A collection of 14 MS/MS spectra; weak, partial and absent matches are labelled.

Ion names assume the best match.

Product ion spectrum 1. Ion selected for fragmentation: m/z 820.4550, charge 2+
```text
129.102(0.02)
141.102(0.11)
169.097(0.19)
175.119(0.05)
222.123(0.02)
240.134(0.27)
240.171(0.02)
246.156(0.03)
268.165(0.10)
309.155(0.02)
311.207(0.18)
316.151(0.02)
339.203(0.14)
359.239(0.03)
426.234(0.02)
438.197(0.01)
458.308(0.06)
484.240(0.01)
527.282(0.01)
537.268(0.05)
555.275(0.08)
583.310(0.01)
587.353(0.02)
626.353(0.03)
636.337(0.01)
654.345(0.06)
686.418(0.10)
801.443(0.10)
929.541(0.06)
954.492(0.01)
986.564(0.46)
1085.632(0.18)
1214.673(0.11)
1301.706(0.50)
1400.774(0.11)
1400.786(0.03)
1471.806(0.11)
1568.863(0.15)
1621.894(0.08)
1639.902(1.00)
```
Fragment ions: y1 = 175.119; y2 = 246.156; y3 = 359.239; y4 = 458.308; y5 = 587.353; y6 = 686.418; y7 = 801.443; y8 = 929.541; y9 = 986.564; y10 = 1085.632; y11 = 1214.673; y12 = 1301.706; y13 = 1400.774; y14 = 1471.806; y15 = 1568.863; b2 = 169.097; b3 = 240.134; b4 = 339.203; b5 = 426.234; b6 = 555.275; b7 = 654.345; b10 = 954.492; b11++ = 527.282; b3-H2O = 222.123; b6-H2O = 537.268; b7-H2O = 636.337; a2 = 141.102; a4 = 311.207; a7 = 626.353; p = 1639.902; int PAV = 268.165; int VSE = 316.151; int PAVSE = 484.240; int PAVSEV = 583.310
Top hit: APAVSEVGKDVEVIAR
Match probability: 0.99
Elemental formula: C71H122N20O24 | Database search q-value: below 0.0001

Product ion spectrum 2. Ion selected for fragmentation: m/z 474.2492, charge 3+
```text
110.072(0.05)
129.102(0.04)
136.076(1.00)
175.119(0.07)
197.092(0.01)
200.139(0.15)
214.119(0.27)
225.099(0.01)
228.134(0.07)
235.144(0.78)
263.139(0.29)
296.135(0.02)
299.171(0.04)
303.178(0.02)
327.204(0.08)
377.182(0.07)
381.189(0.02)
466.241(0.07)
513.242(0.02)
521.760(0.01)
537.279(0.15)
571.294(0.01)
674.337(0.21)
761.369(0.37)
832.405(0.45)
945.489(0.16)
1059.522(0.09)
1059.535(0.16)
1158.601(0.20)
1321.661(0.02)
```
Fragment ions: y1 = 175.119; y2 = 303.178; y3 = 466.241; y4 = 537.279; y5 = 674.337; y6 = 761.369; y6++ = 381.189; y7 = 832.405; y8 = 945.489; y9 = 1059.535; y10 = 1158.601; y11 = 1321.661; b2 = 263.139; y9-NH3++ = 521.760; y10-NH3++ = 571.294; a2 = 235.144; int NL-CO = 200.139; int VN = 214.119; int SH = 225.099; int NL = 228.134; int ASH = 296.135; int NLA = 299.171; int VNL = 327.204; int YVN = 377.182; Imm-H = 110.072; Imm-Y = 136.076
Top hit: VYVNLASHAYQR
Match probability: 0.99
Elemental formula: C64H97N19O18 | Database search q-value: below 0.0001

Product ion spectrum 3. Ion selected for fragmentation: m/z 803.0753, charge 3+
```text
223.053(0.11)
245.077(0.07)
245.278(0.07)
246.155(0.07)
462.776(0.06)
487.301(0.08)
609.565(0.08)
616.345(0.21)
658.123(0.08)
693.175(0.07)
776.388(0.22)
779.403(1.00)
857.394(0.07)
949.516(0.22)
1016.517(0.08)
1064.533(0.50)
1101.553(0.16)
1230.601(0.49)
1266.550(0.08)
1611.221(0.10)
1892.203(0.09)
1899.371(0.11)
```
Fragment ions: y2 = 246.155; y4 = 487.301; y5 = 616.345; y6 = 779.403; y8 = 949.516; y9 = 1064.533; b6 = 776.388; b9 = 1101.553; b10 = 1230.601; int DE = 245.077
Top hit: VDLREYPIDELDGLYEQLAR
Match probability: 0.90
Elemental formula: C107H167N27O36 | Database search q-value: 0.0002

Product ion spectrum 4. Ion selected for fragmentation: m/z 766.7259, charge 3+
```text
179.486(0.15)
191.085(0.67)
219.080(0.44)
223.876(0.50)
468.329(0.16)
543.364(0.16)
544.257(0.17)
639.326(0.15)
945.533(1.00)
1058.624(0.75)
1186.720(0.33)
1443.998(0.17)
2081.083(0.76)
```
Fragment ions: y5 = 543.364; y9 = 945.533; y10 = 1058.624; y11 = 1186.720; b2 = 219.080; a2 = 191.085
Top hit: MSSDDAAAYTVKLSESVLAAIR
Match probability: 0.60

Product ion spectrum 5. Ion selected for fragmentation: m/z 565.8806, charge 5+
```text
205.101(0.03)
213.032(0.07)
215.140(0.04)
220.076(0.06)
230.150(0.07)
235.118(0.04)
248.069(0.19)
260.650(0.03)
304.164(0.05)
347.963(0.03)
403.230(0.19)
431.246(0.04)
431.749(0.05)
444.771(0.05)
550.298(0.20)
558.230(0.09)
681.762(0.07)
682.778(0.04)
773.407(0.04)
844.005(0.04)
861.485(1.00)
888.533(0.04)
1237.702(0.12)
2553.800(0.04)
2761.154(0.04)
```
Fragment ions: y2 = 304.164; y3 = 403.230; y4 = 550.298; y7 = 861.485; y7++ = 431.246; y10 = 1237.702; b2 = 248.069; b11++ = 681.762; a2 = 220.076; int TI = 215.140; int TK = 230.150; int PH = 235.118; y7++ isotope = 431.749
Top hit: SC[Carbamidomethyl]PHC[Carbamidomethyl]GKEQYDLIFTKPTIFVER
Match probability: 0.90
Elemental formula: C126H193N33O37S2 | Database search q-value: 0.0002

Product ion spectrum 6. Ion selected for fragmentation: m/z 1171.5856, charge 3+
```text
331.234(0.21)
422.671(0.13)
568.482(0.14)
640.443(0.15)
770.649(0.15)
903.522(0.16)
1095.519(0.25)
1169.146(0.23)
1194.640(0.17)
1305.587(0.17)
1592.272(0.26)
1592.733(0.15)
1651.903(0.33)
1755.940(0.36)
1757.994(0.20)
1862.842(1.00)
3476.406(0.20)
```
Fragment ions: y3 = 331.234; y9 = 903.522; y11 = 1194.640; b17 = 1862.842; b20++ = 1095.519
Top hit: VGVRDTFGESARDEEVDTLLEQYGLTATEIAK
Match probability: 0.60

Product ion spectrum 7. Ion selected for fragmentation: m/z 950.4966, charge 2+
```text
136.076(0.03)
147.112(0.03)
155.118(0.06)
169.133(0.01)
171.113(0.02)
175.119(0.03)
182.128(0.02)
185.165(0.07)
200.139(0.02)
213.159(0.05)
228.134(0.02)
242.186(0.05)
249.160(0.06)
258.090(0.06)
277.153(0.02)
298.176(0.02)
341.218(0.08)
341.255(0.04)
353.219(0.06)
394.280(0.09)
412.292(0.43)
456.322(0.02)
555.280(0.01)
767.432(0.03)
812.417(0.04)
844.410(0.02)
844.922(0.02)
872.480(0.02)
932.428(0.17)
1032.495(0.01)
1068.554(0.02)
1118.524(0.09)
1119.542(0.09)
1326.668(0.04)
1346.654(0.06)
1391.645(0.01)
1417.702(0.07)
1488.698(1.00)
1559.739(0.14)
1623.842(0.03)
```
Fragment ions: y1 = 175.119; y8 = 932.428; y10 = 1118.524; y12 = 1391.645; y13 = 1488.698; y14 = 1559.739; y15++ = 844.410; b2 = 213.159; b3 = 341.255; b4 = 412.292; b4-H2O = 394.280; a2 = 185.165; int KA = 200.139; int LK = 242.186; int PC[Carbamidomethyl] = 258.090; Imm-Y = 136.076
Top hit: VLKAPC[Carbamidomethyl]ISVGSTYMFAR
Match probability: 0.90
Elemental formula: C85H138N22O23S2 | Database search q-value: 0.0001

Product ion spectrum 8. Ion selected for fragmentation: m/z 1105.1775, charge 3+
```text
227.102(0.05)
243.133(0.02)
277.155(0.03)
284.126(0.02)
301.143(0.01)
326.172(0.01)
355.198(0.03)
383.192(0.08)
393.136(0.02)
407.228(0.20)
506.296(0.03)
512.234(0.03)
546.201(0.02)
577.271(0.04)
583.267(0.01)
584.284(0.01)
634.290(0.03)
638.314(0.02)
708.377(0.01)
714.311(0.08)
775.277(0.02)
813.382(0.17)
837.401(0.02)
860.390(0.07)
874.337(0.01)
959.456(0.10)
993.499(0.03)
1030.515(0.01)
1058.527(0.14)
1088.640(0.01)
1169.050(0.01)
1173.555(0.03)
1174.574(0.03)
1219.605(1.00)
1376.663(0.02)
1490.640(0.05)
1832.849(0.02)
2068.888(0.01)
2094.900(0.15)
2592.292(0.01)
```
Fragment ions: y3 = 407.228; y4 = 506.296; y6 = 708.377; y7 = 837.401; y9 = 993.499; y11 = 1219.605; b4 = 577.271; b5 = 634.290; b7 = 860.390; b8 = 959.456; b9 = 1058.527; b10 = 1173.555; b13 = 1490.640; b18 = 2094.900; y21-H2O++ = 1169.050; b6-NH3 = 714.311; int PE = 227.102; int EGP = 284.126; int PEV = 326.172; int GPEV = 383.192; int PEGVE = 512.234; int PEGVEA = 583.267
Top hit: YRQEGPEVVDSDDLNDYVPEGVEAMVPYK
Match probability: 0.90
Elemental formula: C145H217N35O52S | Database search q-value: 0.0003

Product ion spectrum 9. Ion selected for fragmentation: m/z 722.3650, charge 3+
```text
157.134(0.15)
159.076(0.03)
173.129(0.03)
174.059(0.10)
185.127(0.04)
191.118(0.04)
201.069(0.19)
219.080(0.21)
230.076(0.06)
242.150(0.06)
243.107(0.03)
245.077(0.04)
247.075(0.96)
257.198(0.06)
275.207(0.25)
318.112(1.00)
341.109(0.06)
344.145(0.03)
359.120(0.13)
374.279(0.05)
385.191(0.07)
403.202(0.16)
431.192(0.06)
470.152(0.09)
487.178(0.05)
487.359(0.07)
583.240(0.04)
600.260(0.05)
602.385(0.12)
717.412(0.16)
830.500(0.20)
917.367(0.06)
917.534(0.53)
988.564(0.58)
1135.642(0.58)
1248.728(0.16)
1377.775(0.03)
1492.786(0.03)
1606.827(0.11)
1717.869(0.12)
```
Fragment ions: y2 = 275.207; y3 = 374.279; y4 = 487.359; y5 = 602.385; y6 = 717.412; y7 = 830.500; y8 = 917.534; y9 = 988.564; y10 = 1135.642; y11 = 1248.728; y12 = 1377.775; y13 = 1492.786; y14 = 1606.827; b2 = 247.075; b3 = 318.112; b4 = 431.192; b8 = 917.367; y2-H2O = 257.198; y15-NH3 = 1717.869; a2 = 219.080; a4 = 403.202; int AI-CO = 157.134; int AS = 159.076; int AI = 185.127; int ND = 230.076; int IQ = 242.150; int QN = 243.107; int DE = 245.077; int NDE-H2O = 341.109; int LDD = 344.145; int NDE = 359.120; int QNDE = 487.178
Top hit: MDAIQNDELFASLDDLVKK
Match probability: 0.99
Elemental formula: C94H153N23O33S | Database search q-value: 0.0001

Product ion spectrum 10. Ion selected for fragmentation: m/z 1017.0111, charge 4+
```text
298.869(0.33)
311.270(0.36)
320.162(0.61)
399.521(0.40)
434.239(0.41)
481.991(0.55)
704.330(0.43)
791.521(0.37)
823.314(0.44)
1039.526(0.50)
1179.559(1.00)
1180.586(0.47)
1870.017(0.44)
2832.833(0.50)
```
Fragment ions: y3 = 434.239; b10 = 1179.559; int VYG = 320.162
Top hit: M[Oxidation]EGVKEVYQVYGVYDIVAQVEADAMEKVKETITWK
Match probability: 0.55

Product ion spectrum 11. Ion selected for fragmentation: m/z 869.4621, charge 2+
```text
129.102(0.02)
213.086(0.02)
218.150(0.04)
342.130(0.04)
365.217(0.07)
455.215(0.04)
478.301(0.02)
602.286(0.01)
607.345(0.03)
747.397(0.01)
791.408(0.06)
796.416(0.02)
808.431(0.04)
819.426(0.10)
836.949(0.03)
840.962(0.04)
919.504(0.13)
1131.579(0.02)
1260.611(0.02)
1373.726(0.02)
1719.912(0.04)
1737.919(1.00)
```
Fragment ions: y2 = 218.150; y3 = 365.217; y4 = 478.301; y5 = 607.345; y7 = 819.426; b7 = 791.408; b8 = 919.504; b10 = 1131.579; b11 = 1260.611; b12 = 1373.726; b14++ = 796.416; y1-H2O = 129.102; p = 1737.919; int PDE = 342.130; int PDEL = 455.215; int PDELF = 602.286
Top hit: RFETGSLKPDELFAK
Match probability: 0.99
Elemental formula: C79H124N20O24 | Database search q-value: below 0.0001

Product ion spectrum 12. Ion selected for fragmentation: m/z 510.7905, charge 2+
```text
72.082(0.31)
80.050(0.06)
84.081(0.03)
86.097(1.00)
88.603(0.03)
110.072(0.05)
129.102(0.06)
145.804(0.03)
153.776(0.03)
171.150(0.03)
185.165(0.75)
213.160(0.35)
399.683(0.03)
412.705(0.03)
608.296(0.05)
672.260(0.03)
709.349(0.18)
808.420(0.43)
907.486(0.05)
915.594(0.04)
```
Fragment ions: y5 = 608.296; y6 = 709.349; y7 = 808.420; y8 = 907.486; b2 = 213.160; y1-H2O = 129.102; a2 = 185.165; Imm-V = 72.082; Imm-K-NH3 = 84.081; Imm-L/I = 86.097
Top hit: IVVTAENFK
Match probability: 0.99
Elemental formula: C47H77N11O14 | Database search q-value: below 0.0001

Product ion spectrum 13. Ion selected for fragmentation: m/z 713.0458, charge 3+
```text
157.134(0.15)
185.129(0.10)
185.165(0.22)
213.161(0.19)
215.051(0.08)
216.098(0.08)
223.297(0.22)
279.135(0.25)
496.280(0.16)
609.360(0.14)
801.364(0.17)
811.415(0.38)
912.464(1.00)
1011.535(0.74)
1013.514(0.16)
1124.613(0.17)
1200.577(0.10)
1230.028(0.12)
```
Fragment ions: y4 = 496.280; y5 = 609.360; y7 = 811.415; y8 = 912.464; y9 = 1011.535; y10 = 1124.613; b2 = 185.129; b8 = 801.364; b10 = 1013.514; a2 = 157.134; int LV-CO = 185.165; int LV = 213.161
Top hit: ALQGNMADLVLVTSDISYVK
Match probability: 0.90
Elemental formula: C94H157N23O31S | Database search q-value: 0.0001

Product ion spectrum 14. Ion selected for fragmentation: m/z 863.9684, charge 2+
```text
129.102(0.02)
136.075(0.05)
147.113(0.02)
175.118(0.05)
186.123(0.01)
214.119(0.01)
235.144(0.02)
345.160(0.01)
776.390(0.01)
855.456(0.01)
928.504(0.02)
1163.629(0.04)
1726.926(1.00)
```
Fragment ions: y1 = 175.118; y8 = 928.504; b2 = 214.119; b3 = 345.160; a2 = 186.123; p-NH3++ = 855.456; p = 1726.926
Top hit: NVMIANRPETEALLR
Match probability: 0.90
Elemental formula: C73H127N23O23S | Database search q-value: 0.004

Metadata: This one is from Nitrososphaera viennensis EN76. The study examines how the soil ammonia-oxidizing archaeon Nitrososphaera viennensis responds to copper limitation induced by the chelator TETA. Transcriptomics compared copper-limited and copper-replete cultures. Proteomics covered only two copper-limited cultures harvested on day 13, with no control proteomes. The proteins underwent trypsin digestion. The peptides were measured on Q Exactive Plus. Note that fragments of known charge are reported as if singly charged.